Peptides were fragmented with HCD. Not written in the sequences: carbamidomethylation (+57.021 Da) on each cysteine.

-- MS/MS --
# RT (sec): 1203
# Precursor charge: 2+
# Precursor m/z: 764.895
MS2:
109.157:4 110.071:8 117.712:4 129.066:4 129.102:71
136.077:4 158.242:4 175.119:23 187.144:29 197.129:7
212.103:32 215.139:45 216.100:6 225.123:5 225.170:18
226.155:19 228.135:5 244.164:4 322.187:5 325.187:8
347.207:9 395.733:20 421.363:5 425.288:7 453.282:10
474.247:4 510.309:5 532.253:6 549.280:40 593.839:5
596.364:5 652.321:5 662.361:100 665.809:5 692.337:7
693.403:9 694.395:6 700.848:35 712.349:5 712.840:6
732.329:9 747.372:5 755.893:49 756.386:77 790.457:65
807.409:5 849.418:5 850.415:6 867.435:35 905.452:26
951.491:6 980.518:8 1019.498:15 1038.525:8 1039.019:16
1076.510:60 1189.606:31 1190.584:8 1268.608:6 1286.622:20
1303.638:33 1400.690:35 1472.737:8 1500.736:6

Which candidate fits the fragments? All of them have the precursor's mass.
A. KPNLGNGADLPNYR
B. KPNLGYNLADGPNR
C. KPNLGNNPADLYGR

Best fit: A
How many b and y ions match? 16 for A, 11 for B and 12 for C.

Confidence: 99%
Peak identities: [(129.066, "int GA"), (136.077, "immonium Y"), (175.119, "y1"), (212.103, "int PN"), (226.155, "b2"), (228.135, "int NL"), (322.187, "b3-H2O"), (325.187, "int PNL"), (425.288, "a4"), (453.282, "b4"), (510.309, "b5"), (532.253, "y4-NH3"), (549.280, "y4"), (652.321, "y12++"), (662.361, "y5"), (692.337, "y13-NH3++"), (700.848, "y13++"), (755.893, "precursor-H2O++"), (756.386, "precursor-NH3++"), (849.418, "b9-H2O"), (850.415, "b9-NH3"), (867.435, "b9"), (905.452, "y8"), (980.518, "b10"), (1019.498, "y9"), (1076.510, "y10"), (1189.606, "y11"), (1286.622, "y12-NH3"), (1303.638, "y12"), (1400.690, "y13")]